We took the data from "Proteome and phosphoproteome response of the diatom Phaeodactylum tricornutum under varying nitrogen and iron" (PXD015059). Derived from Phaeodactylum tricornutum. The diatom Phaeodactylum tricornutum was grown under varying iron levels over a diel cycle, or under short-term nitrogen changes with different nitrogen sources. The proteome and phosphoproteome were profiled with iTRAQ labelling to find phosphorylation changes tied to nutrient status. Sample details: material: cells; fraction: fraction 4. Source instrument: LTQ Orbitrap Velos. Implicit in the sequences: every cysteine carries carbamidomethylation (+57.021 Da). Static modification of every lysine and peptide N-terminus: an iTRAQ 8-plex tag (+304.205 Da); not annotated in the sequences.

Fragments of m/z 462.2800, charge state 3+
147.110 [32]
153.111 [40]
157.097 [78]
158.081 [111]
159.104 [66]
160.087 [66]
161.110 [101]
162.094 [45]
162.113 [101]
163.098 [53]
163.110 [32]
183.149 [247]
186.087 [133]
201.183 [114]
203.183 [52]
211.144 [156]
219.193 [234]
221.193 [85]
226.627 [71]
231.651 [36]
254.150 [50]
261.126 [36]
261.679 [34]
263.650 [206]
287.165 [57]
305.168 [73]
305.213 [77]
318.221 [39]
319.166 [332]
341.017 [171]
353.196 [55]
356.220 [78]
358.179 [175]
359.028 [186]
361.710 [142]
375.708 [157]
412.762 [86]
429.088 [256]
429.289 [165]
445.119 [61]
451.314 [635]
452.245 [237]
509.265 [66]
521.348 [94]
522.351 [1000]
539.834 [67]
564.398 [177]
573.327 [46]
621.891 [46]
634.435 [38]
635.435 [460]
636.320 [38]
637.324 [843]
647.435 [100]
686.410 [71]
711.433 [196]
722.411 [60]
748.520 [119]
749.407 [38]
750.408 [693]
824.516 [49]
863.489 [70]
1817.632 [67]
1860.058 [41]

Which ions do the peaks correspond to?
[(451.314, "y1"), (522.351, "y2"), (261.679, "y2++"), (635.435, "y3"), (318.221, "y3++"), (748.520, "y4"), (452.245, "b1"), (509.265, "b2"), (637.324, "b3"), (750.408, "b4"), (863.489, "b5"), (573.327, "b3-CH4SO"), (686.410, "b4-CH4SO"), (722.411, "a4"), (186.087, "int. GQ"), (305.213, "tag ion")]

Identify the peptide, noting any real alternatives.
{"M(+15.99)GQILAK": "confident, 99%"}

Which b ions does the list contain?
b1, b2, b3, b4 and b5.

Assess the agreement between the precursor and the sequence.
The calculated m/z is 462.2863, so the error is -13.5 ppm.

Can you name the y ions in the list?
y1, y2, y3 and y4.